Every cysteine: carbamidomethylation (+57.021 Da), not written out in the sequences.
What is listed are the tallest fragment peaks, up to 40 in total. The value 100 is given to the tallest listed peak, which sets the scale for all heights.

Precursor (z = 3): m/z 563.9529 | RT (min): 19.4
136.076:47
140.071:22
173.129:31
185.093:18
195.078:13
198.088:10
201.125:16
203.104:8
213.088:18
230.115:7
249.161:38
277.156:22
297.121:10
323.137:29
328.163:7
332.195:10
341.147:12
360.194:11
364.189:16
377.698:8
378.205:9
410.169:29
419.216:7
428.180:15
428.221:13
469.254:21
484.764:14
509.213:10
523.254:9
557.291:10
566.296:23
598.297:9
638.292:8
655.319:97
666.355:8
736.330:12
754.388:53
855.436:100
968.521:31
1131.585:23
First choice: ETQSIYLTVGEHNAK (confident)
Monoisotopic mass: 1688.8370 Da; Error: -0.1 ppm; Explained intensity: 77%; Protein: Cytochrome c biogenesis protein (KsCSTR_15050, Q1Q1G8); Residues: 252-266; Observed mass: 1688.837 Da; Residues the ladder does not order: E1-Q3, S4-I5, N13-K15
Ions assigned: 136.076 immonium Y | 201.125 y(2)-NH3 | 203.104 a(2) | 213.088 b(2)-H2O | 230.115 TQ internal | 249.161 IY-CO internal | 277.156 IY internal | 328.163 y(6)(2+) | 332.195 y(3) | 341.147 b(3)-H2O | 360.194 YLT-H2O internal | 364.189 SIY internal | 377.698 y(7)(2+) | 378.205 YLT internal | 419.216 y(8)-H2O(2+) | 428.180 b(4)-H2O | 428.221 y(8)(2+) | 469.254 y(4) | 484.764 y(9)(2+) | 557.291 y(10)-H2O(2+) | 566.296 y(10)(2+) | 598.297 y(5) | 638.292 y(6)-NH3 | 655.319 y(6) | 666.355 y(12)(2+) | 754.388 y(7) | 855.436 y(8) | 968.521 y(9) | 1131.585 y(10)

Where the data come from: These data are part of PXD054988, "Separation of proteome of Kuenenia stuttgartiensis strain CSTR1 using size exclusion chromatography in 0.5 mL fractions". In terms of species, the sample is from Candidatus Kuenenia stuttgartensis. Recorded for this sample: run type: fraction series; strain: CSTR1; material: cell extract; extract: size exclusion fraction F3 (0.5 mL); fraction: F3. The digestion used trypsin. Spectra were acquired by HCD fragmentation; the instrument was Orbitrap Fusion.